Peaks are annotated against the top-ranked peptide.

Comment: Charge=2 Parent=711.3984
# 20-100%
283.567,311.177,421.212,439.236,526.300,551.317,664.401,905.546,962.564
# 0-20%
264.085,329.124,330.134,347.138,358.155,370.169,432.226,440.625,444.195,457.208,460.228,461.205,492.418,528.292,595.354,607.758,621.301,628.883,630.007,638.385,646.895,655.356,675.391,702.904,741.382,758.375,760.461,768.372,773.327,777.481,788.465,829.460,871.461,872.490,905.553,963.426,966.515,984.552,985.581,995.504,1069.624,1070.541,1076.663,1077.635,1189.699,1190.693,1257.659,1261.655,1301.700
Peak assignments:
* 551.317 = y4
* 664.401 = y5
* 777.481 = y6
* 905.546 = y7
* 962.564 = y8
* 1189.699 = y10
* 595.354 = y10 2+
* 347.138 = b3
* 460.228 = b4
* 758.375 = b7
* 871.461 = b8
* 984.552 = b9
* 421.212 = y3-NH3
* 760.461 = y6-NH3
* 329.124 = b3-H2O
* 1257.659 = b11-H2O
* 432.226 = a4
Matches: {"MTNLGQIILQYK": "firm, 99%"}
Monoisotopic mass: 1420.7748 Da
Bond coverage: 8 of 11
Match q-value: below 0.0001
Measured neutral mass: 1420.782 Da
Order taken from the database: M1-T2, Q10-K12

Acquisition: The sample was sourced from Flavobacterium johnsoniae. Sample details: medium: CYE medium. The digest was prepared with trypsin. Instrument = timsTOF Pro.